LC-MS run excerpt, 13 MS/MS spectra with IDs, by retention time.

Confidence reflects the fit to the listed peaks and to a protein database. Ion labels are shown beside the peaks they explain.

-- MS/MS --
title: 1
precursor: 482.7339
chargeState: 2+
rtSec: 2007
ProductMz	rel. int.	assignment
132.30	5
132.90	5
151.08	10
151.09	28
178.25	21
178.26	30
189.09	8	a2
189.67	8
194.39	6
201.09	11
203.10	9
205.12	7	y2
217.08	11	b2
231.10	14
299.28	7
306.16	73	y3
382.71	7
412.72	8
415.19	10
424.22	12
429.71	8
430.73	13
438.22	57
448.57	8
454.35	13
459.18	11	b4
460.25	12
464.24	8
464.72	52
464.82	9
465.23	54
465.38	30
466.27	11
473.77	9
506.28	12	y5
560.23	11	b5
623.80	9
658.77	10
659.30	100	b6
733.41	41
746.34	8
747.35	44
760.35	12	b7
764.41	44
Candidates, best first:
#1 SENQTVTSV - 99%
PTMs: none | Bond coverage: 5 of 8 | Observed mass: 963.453 Da

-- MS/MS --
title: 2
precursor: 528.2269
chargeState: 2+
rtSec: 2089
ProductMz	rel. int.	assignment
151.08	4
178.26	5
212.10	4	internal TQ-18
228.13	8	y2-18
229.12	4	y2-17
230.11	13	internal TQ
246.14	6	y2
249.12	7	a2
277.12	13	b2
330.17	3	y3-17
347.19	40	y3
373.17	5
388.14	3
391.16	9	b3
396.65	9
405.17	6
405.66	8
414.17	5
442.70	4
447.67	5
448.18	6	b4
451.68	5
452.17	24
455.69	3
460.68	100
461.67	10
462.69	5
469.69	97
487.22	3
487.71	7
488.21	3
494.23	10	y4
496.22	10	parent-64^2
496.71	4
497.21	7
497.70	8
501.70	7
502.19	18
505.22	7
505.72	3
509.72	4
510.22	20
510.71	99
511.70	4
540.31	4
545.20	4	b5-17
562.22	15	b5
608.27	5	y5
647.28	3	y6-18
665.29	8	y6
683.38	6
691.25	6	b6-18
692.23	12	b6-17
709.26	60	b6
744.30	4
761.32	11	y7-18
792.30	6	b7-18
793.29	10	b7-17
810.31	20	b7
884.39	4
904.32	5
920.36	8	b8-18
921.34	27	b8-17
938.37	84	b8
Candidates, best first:
#1 FENGNM[Oxidation]TQV - 99%
PTMs: oxidation on M6 | Bond coverage: 7 of 8 | Observed mass: 1054.439 Da

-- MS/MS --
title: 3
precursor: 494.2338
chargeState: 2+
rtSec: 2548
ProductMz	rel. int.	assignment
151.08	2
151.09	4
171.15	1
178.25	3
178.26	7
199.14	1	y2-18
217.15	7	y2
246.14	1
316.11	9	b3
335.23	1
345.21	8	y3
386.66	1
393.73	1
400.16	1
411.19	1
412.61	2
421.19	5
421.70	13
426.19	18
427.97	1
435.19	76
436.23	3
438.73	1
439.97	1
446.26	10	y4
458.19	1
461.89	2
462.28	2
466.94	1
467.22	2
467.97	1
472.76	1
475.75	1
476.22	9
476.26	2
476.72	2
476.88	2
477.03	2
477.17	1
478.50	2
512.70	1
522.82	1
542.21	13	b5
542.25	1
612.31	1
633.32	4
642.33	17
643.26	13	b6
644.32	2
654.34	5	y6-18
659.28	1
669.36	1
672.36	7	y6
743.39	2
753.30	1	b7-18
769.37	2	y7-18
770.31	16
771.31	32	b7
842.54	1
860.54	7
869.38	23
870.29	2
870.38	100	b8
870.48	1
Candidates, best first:
#1 AEDPETQVV - 99%
PTMs: none | Bond coverage: 5 of 8 | Observed mass: 986.453 Da

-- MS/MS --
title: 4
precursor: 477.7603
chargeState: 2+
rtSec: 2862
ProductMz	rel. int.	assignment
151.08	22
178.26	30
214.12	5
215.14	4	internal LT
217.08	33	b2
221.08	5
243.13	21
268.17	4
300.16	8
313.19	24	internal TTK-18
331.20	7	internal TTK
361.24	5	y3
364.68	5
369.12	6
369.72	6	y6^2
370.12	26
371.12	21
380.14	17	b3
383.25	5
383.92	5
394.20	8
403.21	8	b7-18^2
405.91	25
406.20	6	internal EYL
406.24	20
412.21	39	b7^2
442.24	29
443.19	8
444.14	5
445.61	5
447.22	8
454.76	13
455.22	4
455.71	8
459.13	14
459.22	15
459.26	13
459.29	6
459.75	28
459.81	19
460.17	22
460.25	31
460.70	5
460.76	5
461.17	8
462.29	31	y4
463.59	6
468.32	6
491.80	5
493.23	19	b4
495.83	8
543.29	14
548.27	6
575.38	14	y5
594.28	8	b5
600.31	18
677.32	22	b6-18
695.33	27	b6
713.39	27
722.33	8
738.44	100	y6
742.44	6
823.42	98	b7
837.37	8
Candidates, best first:
#1 SEYLTTKI - 99%
PTMs: none | Bond coverage: 6 of 7 | Observed mass: 953.506 Da

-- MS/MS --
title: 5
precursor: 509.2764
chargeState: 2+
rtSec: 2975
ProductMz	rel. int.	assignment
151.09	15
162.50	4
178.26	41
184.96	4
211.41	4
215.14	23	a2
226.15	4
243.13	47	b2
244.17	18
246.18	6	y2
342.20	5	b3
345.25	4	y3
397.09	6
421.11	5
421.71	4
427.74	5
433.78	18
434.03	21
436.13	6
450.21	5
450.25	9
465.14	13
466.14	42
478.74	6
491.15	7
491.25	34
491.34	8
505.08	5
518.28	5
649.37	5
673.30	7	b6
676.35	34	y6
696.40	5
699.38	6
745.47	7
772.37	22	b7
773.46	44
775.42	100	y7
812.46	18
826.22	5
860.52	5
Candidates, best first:
#1 LEVSEDVKV - 99%
PTMs: none | Bond coverage: 4 of 8 | Observed mass: 1016.538 Da

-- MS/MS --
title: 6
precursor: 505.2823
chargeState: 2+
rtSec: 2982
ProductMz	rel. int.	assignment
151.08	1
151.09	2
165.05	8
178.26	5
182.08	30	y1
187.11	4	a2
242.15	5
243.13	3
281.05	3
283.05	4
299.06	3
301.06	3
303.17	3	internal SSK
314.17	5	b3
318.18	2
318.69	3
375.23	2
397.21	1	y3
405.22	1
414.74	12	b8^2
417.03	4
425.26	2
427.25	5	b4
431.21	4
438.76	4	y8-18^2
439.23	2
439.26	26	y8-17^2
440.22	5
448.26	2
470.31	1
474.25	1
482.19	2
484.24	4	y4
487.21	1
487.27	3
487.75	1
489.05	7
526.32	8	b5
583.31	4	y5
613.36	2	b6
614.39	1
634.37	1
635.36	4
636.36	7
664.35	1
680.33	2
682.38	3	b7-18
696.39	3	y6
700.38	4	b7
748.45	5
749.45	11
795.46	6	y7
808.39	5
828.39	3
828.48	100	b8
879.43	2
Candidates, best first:
#1 DVVIVSSKY - 99%
PTMs: none | Bond coverage: 7 of 8 | Observed mass: 1008.550 Da

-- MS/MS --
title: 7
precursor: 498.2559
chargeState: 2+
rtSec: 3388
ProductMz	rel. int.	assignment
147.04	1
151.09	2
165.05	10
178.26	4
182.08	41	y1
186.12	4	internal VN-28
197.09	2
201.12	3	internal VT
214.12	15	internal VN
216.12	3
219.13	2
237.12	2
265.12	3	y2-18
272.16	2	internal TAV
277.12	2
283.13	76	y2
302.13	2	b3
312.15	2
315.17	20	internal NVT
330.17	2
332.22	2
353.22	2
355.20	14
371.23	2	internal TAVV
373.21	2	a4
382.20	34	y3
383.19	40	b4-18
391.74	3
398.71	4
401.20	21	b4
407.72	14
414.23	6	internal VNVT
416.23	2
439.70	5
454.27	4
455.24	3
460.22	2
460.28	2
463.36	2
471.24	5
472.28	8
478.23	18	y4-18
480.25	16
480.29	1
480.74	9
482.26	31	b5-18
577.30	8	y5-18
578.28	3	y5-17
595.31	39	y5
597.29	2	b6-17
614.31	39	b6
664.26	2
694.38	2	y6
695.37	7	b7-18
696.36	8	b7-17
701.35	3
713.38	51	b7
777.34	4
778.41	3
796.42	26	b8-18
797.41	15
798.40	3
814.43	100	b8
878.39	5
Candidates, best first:
#1 ETAVVNVTY - 99%
PTMs: none | Bond coverage: 5 of 8 | Observed mass: 994.497 Da

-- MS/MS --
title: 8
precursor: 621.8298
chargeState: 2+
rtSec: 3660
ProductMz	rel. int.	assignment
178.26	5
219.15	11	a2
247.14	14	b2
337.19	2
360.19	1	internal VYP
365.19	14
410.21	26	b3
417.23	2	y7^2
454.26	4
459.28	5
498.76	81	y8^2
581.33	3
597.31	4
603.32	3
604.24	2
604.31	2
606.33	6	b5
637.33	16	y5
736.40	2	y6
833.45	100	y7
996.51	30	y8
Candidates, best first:
#1 FVYPVPYTTR - 90%
PTMs: none | Bond coverage: 4 of 9 | Observed mass: 1241.645 Da

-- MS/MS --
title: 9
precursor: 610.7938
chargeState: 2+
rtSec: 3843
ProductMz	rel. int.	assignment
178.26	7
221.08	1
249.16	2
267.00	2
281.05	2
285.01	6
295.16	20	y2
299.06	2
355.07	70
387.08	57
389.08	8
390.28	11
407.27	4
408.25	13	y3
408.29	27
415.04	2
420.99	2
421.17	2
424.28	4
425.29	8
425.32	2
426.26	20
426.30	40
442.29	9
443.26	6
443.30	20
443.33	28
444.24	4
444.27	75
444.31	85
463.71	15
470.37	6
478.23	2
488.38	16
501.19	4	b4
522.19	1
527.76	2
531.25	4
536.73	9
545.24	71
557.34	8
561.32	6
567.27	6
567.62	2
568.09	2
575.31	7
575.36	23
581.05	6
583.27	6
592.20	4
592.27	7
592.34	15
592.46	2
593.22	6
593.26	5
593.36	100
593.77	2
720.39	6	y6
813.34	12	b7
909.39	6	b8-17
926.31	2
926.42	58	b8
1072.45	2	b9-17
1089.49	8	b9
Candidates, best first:
#1 QEQDPTNLYI - 90%
PTMs: none | Bond coverage: 4 of 9 | Observed mass: 1219.573 Da

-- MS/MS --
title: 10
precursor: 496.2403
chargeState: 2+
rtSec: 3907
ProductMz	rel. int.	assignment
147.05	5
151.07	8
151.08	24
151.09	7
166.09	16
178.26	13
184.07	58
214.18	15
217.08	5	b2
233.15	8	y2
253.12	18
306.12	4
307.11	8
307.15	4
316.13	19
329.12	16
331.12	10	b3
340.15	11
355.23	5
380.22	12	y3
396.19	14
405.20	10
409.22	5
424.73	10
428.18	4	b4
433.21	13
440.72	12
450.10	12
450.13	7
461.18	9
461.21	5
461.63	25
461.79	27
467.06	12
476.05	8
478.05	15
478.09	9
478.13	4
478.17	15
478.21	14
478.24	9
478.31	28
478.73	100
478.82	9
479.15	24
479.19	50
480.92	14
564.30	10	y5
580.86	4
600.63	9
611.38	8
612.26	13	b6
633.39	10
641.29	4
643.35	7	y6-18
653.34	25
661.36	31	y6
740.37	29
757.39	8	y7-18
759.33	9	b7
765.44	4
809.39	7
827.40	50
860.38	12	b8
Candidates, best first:
#1 SENPPSFTI - 90%
PTMs: none | Bond coverage: 6 of 8 | Observed mass: 990.466 Da
Probably co-isolated: HTIGPFSSF, 2+, precursor 496.75. Ions: 166.09 y1, 253.12 y2, 340.15 y3, 409.22 b4, 641.29 y6, 653.34 b6, 740.37 b7, 827.40 b8

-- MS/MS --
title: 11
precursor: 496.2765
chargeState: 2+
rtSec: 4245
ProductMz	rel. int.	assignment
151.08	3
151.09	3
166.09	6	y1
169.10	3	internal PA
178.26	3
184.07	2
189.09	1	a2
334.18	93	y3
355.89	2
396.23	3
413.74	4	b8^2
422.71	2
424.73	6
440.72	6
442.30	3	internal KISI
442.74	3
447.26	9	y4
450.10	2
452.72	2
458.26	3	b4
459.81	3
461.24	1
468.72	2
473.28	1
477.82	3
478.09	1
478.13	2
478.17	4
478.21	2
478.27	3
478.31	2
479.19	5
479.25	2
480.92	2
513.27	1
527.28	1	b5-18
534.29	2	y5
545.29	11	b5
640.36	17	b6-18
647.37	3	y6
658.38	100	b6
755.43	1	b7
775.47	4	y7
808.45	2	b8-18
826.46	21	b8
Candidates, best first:
#1 DTKISIPAF - 99%
PTMs: none | Bond coverage: 7 of 8 | Observed mass: 990.538 Da

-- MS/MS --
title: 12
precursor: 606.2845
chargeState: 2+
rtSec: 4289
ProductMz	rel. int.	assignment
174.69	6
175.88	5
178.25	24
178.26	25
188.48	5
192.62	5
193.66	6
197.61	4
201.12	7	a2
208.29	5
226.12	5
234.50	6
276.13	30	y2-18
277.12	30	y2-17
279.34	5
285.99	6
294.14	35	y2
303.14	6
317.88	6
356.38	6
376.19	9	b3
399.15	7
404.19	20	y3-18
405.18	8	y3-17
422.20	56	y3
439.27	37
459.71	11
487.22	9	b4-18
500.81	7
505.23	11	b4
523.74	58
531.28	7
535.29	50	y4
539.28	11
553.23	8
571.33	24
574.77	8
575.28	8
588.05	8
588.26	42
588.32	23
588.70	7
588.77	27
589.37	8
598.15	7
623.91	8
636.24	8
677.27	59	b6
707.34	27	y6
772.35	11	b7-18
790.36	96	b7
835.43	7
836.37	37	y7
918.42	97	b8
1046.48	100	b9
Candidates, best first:
#1 EVFEGDIQQF - 99%
PTMs: none | Bond coverage: 6 of 9 | Observed mass: 1210.554 Da

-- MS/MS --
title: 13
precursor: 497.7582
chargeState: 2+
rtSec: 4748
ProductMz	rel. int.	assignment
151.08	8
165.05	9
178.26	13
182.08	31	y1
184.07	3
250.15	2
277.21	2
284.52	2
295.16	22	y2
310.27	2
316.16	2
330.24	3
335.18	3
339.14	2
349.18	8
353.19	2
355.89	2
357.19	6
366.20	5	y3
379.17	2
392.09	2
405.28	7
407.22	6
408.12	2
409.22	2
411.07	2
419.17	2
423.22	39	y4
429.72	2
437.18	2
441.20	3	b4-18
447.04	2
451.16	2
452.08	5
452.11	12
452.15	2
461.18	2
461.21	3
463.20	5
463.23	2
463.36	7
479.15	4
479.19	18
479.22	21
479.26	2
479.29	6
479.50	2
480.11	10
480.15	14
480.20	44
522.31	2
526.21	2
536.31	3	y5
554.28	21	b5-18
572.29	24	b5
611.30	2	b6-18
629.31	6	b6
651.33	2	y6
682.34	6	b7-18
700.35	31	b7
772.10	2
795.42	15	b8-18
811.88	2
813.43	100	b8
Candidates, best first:
#1 ETIDLGALY - 99%
PTMs: none | Bond coverage: 6 of 8 | Observed mass: 993.502 Da

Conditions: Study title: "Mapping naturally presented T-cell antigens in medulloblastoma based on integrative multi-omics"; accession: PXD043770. Origin (species): Homo sapiens. Sample conditions: material: brain tumor tissue; clinical group: medulloblastoma; extract: HLA class I immunoprecipitation (W6/32). The analysis was done without digesting the sample with a protease. The instrument in this experiment was Orbitrap Fusion Lumos; ions were fragmented by CID.